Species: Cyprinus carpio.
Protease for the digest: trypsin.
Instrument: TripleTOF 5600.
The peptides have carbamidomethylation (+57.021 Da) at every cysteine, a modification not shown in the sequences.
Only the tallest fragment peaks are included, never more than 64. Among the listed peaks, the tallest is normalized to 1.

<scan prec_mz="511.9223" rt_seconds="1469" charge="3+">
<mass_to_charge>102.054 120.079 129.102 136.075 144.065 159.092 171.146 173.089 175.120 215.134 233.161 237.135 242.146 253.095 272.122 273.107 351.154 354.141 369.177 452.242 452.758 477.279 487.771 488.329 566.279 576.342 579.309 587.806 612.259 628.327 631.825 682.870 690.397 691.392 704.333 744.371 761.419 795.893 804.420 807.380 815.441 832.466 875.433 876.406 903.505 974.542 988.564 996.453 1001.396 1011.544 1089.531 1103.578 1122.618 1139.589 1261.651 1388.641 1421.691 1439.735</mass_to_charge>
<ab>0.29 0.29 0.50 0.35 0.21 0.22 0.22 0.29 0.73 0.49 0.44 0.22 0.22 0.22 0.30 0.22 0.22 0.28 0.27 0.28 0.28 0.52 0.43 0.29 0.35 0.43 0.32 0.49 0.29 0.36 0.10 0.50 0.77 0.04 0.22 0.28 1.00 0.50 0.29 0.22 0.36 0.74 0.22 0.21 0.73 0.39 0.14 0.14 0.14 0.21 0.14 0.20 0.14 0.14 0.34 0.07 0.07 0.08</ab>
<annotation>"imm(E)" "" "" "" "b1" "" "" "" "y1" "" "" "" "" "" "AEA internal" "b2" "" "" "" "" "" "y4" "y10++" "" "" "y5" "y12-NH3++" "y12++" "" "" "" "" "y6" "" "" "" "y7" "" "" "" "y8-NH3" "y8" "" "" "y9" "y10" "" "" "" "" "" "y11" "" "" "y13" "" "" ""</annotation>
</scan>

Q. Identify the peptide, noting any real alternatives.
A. [Acetyl]-TESAEAAAANVSSKR, 99%

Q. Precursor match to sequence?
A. Against the calculated m/z of 511.9216, the error is +1.3 ppm.

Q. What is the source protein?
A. DELTA-stichotoxin-Hcr4a-like (LOC109104053, A0A8C1L454), residues 2 to 16; the same sequence is also encoded elsewhere (other genes: 2).